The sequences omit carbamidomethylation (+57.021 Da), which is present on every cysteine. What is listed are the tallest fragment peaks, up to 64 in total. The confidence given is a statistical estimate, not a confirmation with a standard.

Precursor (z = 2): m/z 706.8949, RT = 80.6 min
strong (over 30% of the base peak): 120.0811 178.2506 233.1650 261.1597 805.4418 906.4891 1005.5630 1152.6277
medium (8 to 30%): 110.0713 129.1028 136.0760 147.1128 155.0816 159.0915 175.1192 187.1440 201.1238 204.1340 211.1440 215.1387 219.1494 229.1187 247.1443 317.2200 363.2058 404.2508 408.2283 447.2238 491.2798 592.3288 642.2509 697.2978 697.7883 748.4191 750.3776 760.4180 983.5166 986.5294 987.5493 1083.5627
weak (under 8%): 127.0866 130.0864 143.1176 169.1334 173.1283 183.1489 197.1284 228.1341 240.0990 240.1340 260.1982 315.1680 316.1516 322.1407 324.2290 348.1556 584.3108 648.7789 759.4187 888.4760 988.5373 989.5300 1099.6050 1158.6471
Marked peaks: 120.08 [imm. F], 129.10 [y1-H2O], 130.09 [y1-NH3], 147.11 [y1], 173.13 [int(VT-CO)], 201.12 [int(VT)], 204.13 [y2], 219.15 [int(FV-CO)], 233.17 [a2], 247.14 [int(FV)], 261.16 [b2], 315.17 [int(VTGG)], 317.22 [y3], 404.25 [y4], 408.23 [b3], 491.28 [y5], 592.33 [y6], 748.42 [y8], 805.44 [y9], 888.48 [y10-H2O], 906.49 [y10], 987.55 [y11-H2O], 988.54 [y11-NH3], 1005.56 [y11], 1152.63 [y12]
First choice: FIFVTGGVTSSLGK - 99%
Calculated mass: 1411.7711 Da
Precursor error: +2.9 ppm
Backbone bonds with an ion: 11 of 13
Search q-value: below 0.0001
Measured neutral mass: 1411.775 Da
Residues whose order the peaks leave open: F1-I2, G7-V8

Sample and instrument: The biological material was derived from Moorella thermoacetica ATCC 39073. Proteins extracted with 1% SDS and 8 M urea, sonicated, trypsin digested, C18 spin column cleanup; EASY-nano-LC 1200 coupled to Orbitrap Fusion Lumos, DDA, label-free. The sample: strain: ATCC 39073. The peptides come from proteins digested with trypsin. Spectra were acquired by HCD fragmentation; the instrument was Orbitrap Fusion Lumos.